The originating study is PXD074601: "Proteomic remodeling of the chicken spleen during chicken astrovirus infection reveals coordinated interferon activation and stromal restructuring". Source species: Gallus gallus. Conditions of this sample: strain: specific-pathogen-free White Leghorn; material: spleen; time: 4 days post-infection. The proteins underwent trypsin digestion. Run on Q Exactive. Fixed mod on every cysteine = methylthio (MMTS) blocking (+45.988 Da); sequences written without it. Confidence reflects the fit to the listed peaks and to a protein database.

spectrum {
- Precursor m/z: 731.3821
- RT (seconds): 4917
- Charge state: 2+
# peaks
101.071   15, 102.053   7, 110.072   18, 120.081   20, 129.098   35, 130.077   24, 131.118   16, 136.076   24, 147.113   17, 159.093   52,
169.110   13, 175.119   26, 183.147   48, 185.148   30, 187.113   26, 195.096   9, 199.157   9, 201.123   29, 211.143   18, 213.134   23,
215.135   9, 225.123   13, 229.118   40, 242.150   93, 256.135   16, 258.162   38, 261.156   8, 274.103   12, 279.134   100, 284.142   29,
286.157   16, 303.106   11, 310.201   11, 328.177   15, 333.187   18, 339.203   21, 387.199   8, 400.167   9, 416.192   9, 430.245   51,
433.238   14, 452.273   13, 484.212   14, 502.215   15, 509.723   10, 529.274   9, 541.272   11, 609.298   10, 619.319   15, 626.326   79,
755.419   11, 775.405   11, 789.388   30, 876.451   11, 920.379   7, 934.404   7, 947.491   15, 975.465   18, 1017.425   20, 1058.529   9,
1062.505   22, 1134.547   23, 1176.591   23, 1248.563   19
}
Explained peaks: 147.113: y1 +K, 261.156: y2 +N, 433.238: y4 +TA, 619.319: y5 +W, 775.405: y7 +GV, 876.451: y8 +T, 947.491: y9 +A, 1176.591: y11 +TQ, 286.157: b2 +WV, 387.199: b3 +T, 1058.529: y10-NH3, 529.274: y10-H2O^2, 258.162: a2, 101.071: imm(Q), 159.093: imm(W)
Proposed peptide: WVTQATGVWTANK
Certainty: 90%
Also possible: none
Formula: C67H100N18O19
Theoretical neutral mass: 1460.7412 Da
Precursor error: +5.8 ppm
Intensity explained: 19%
Source protein: Carboxypeptidase A5 (CPA5, A0A8V0XYL1)
Location: 196-208
Organism: Gallus gallus
Order taken from the database: W1-V2, G7-V8, T10-A11